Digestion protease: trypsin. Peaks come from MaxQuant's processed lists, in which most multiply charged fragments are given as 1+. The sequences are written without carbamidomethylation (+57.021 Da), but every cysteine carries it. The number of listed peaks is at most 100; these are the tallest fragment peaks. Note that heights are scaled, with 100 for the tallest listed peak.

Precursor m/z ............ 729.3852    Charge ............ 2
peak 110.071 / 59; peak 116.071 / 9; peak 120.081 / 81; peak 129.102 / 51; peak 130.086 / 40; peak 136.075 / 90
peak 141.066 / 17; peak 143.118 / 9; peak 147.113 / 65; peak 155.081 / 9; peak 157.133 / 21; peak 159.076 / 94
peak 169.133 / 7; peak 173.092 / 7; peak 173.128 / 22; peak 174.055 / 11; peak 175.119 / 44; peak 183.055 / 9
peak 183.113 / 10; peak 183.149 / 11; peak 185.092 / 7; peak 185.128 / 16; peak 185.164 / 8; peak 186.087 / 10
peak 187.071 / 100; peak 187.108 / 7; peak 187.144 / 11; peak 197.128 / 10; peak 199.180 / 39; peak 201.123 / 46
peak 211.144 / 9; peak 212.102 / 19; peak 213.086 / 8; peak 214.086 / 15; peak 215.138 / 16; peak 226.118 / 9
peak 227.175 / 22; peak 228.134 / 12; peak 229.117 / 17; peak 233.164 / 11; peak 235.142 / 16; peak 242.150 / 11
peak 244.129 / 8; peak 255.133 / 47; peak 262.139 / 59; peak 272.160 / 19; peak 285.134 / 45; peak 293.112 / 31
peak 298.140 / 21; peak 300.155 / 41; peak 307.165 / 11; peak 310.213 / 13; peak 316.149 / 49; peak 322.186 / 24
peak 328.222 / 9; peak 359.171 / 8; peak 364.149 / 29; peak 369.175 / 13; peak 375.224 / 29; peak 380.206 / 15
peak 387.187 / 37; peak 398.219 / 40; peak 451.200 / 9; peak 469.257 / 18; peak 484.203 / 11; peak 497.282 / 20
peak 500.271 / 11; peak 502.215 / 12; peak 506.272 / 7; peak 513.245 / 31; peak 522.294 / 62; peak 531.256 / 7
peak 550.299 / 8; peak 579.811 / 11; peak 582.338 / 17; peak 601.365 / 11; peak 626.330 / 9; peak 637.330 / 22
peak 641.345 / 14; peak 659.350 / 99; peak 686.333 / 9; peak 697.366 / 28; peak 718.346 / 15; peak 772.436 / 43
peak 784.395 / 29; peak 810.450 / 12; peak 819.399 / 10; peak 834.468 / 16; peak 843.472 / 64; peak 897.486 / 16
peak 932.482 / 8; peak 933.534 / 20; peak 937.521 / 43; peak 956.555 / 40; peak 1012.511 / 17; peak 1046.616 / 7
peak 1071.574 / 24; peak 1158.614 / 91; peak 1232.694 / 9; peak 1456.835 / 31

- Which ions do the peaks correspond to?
  immonium H (110.071) | immonium F (120.081) | y1-H2O (129.102) | y1-NH3 (130.086) | y1 (147.113) | AL-CO internal (157.133) | a2 (159.076) | LS-CO internal (173.128) | LS-H2O internal (183.113) | AL internal (185.128) | b2 (187.071) | LS internal (201.123) | DL internal (229.117) | y2-H2O (244.129) | y2 (262.139) | a3 (272.160) | HF internal (285.134) | LSD-H2O internal (298.140) | b3 (300.155) | LSD internal (316.149) | AIH internal (322.186) | b4-H2O (369.175) | y3 (375.224) | b4 (387.187) | IHF internal (398.219) | AIHF internal (469.257) | b5-H2O (484.203) | b5 (502.215) | HFLD internal (513.245) | y4 (522.294) | y10^2+ (579.811) | y5-H2O (641.345) | y5 (659.350) | b7 (686.333) | y6 (772.436) | y7 (843.472) | y8 (956.555) | y9 (1071.574) | y10 (1158.614)

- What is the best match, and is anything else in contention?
  1. DALSDLAIHFLDK 99%

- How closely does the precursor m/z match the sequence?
  The m/z calculates to 729.3854, so the error is -0.2 ppm.

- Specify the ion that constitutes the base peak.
  What appears at m/z 187.071 is b2, namely the first 2 residues (DA), charge 1+.